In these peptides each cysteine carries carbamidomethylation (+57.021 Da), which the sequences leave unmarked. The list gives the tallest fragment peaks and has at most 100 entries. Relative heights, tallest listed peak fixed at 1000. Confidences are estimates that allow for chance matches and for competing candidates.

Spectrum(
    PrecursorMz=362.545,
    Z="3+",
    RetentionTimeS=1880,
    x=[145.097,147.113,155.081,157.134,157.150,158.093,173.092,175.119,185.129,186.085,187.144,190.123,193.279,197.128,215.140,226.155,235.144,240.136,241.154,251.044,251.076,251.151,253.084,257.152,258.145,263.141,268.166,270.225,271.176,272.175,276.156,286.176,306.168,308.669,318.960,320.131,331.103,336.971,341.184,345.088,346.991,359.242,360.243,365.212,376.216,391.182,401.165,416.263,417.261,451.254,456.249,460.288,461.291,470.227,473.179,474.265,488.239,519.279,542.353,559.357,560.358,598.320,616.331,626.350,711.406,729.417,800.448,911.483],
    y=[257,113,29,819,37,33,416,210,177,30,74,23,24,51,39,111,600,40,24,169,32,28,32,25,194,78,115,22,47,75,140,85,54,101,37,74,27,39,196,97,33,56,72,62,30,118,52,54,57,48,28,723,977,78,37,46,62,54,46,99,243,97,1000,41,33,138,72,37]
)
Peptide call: ALTAIPKDEK
Assignment confidence: 0.99
Mods: none | Formula: C48H84N12O16 | Cleavages seen: 8 of 9 | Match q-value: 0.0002
Labelled peaks: 616.331 y5, 157.134 a2, 341.184 int(PKD), 258.145 y2-H2O, 185.129 b2, 276.156 y2, 729.417 y6, 391.182 y3, 268.166 b3-H2O, 147.113 y1, 308.669 y5^2, 598.320 y5-H2O, 286.176 b3, 470.227 int(PKDE), 800.448 y7, 365.212 y6^2, 519.279 y4, 451.254 y8^2, 711.406 y6-H2O

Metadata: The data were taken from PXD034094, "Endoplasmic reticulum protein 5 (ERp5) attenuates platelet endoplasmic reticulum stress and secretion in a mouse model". Species: Mus musculus. Sample details: genotype: wild type; material: platelet releasate; treatment: thrombin 0.5 U/ml; time: 5 min; sex: male. Proteins were cut into peptides with trypsin. Peptides were fragmented with HCD and the spectra were recorded on Q Exactive HF.